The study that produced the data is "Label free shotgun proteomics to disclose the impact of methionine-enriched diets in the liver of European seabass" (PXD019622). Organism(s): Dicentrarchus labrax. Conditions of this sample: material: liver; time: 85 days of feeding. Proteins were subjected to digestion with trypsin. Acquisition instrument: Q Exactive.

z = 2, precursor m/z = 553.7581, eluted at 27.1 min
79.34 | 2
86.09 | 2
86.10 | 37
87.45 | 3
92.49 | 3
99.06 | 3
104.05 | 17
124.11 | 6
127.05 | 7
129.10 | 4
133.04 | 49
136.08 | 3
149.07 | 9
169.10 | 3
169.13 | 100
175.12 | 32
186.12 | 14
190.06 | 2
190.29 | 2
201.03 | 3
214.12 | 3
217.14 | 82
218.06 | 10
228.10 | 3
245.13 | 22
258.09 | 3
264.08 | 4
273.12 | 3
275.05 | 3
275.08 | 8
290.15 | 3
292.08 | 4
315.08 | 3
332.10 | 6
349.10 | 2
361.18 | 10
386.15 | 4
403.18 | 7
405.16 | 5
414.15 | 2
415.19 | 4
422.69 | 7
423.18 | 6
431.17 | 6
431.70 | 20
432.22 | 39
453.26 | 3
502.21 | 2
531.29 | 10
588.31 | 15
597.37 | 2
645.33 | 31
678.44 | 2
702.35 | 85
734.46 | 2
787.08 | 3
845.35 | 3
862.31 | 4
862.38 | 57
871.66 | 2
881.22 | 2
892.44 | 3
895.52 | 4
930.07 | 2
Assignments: 175.12 y1 | 290.15 y2 | 361.18 y3 | 432.22 y4 | 531.29 y5 | 588.31 y6 | 645.33 y7 | 702.35 y8 | 862.38 y9 | 431.70 y9(2+) | 245.13 b2 | 405.16 b3 | 273.12 y2-NH3 | 415.19 y4-NH3 | 845.35 y9-NH3 | 422.69 y9-H2O(2+) | 423.18 y9-NH3(2+) | 217.14 a2 | 190.06 internal C(cam)G-CO | 214.12 internal GGV | 218.06 internal C(cam)G | 264.08 internal MC(cam)-CO | 275.08 internal C(cam)GG | 292.08 internal MC(cam) | 332.10 internal C(cam)GGG | 349.10 internal MC(cam)G | 86.10 imm. L/I | 104.05 imm. M | 133.04 imm. C(cam)
Possible identities:
1) LMC(cam)GGGVAADR, 99%
Mods: carbamidomethylation on C3; Formula: C43H75N15O15S2; Bonds covered: 9 of 10; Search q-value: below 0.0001; Protein's organism: Dicentrarchus labrax; Observed mass: 1105.502 Da